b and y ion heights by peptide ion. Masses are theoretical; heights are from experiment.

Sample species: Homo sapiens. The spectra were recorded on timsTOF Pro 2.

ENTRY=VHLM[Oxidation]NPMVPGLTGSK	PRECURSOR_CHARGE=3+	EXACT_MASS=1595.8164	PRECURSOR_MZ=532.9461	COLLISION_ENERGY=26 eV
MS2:
237.135/30 <b2>
291.166/30 <y3>
306.152/53 <b5^2>
330.190/46 <y7^2>
350.219/28 <b3>
354.679/91 <b6^2>
420.199/32 <b7^2>
493.771/44 <y10^2>
497.254/36 <b4>
505.298/28 <y5>
562.320/30 <y6>
611.297/56 <b5>
659.372/100 <y7>
708.350/6 <b6>
758.441/65 <y8>
839.390/26 <b7>
889.481/17 <y9>
938.459/7 <b8>
//

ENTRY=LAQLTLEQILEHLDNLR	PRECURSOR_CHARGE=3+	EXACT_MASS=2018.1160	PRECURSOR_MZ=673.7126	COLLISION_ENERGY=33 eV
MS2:
313.187/100 <b3>
402.246/64 <y3>
505.275/55 <y8^2>
561.817/62 <y9^2>
630.357/18 <y5>
690.367/70 <y11^2>
767.416/38 <y6>
769.445/38 <b7>
797.433/86 <y13^2>
853.975/64 <y14^2>
918.005/74 <y15^2>
//

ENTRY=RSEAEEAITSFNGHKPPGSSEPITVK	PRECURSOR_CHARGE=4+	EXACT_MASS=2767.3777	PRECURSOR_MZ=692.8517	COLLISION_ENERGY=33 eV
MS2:
347.229/16 <y3>
351.656/20 <b6^2>
387.175/31 <b7^2>
443.717/26 <b8^2>
444.220/26 <b4>
494.241/26 <b9^2>
507.777/6 <y10^2>
556.303/33 <y11^2>
557.366/22 <y5>
573.263/100 <b5>
620.351/24 <y12^2>
702.305/53 <b6>
717.391/23 <y14^2>
773.342/88 <b7>
773.440/6 <y7>
774.412/22 <y15^2>
829.400/14 <b15^2>
847.947/25 <y16^2>
860.472/12 <y8>
877.926/19 <b16^2>
886.427/30 <b8>
891.463/16 <y17^2>
917.494/6 <y9>
941.987/22 <y18^2>
954.964/24 <b18^2>
987.474/6 <b9>
998.529/14 <y19^2>
1014.547/16 <y10>
1034.047/13 <y20^2>
1106.517/20 <b21^2>
1111.599/14 <y11>
1211.585/27 <b23^2>
1239.694/6 <y12>
//

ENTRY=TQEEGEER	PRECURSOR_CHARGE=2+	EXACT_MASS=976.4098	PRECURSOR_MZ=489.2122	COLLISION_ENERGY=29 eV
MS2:
230.114/40 <b2>
304.162/70 <y2>
433.204/30 <y3>
490.226/28 <y4>
619.268/41 <y5>
748.311/100 <y6>
//

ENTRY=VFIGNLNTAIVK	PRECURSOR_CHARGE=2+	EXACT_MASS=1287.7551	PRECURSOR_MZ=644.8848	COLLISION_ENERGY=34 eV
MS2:
246.181/13 <y2>
247.144/34 <b2>
359.265/24 <y3>
360.228/18 <b3>
417.250/15 <b4>
430.302/4 <y4>
531.293/20 <b5>
531.350/23 <y5>
644.377/11 <b6>
645.393/48 <y6>
758.477/27 <y7>
859.467/13 <b8>
872.520/19 <y8>
929.541/100 <y9>
930.504/4 <b9>
1042.625/41 <y10>
1043.588/14 <b10>
1189.694/19 <y11>
//

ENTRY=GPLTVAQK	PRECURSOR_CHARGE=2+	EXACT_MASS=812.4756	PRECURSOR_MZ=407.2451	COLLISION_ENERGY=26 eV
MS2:
275.171/47 <y2>
346.208/84 <y3>
369.213/29 <b4>
445.277/100 <y4>
546.325/85 <y5>
659.409/75 <y6>
//

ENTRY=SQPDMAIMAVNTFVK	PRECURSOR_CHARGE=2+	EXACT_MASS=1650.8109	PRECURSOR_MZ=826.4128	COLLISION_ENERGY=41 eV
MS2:
216.098/69 <b2>
393.250/49 <y3>
428.178/48 <b4>
494.297/12 <y4>
559.218/52 <b5>
608.340/100 <y5>
630.255/52 <b6>
707.409/72 <y6>
743.339/25 <b7>
778.446/49 <y7>
909.486/72 <y8>
1022.570/13 <y9>
1044.485/14 <b10>
1093.607/27 <y10>
1339.675/28 <y12>
//

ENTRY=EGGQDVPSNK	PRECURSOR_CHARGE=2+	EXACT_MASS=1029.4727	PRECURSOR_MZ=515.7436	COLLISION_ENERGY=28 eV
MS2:
244.093/87 <b3>
261.156/29 <y2>
348.188/28 <y3>
445.241/100 <y4>
544.309/36 <y5>
586.247/56 <b6>
659.336/32 <y6>
683.299/28 <b7>
770.332/27 <b8>
844.416/53 <y8>
//

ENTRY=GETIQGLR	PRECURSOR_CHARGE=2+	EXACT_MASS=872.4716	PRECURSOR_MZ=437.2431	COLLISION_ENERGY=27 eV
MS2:
288.119/17 <b3>
288.203/6 <y2>
345.224/41 <y3>
401.203/6 <b4>
473.283/100 <y4>
529.262/3 <b5>
586.367/41 <y5>
687.415/43 <y6>
699.367/2 <b7>
//

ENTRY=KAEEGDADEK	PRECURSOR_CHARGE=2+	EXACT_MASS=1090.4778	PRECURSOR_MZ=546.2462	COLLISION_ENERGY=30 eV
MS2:
276.155/100 <y2>
458.225/45 <b4>
462.219/80 <y4>
577.246/41 <y5>
630.273/39 <b6>
634.268/31 <y6>
701.310/18 <b7>
763.310/20 <y7>
816.337/43 <b8>
892.353/42 <y8>
945.380/9 <b9>
963.390/45 <y9>
//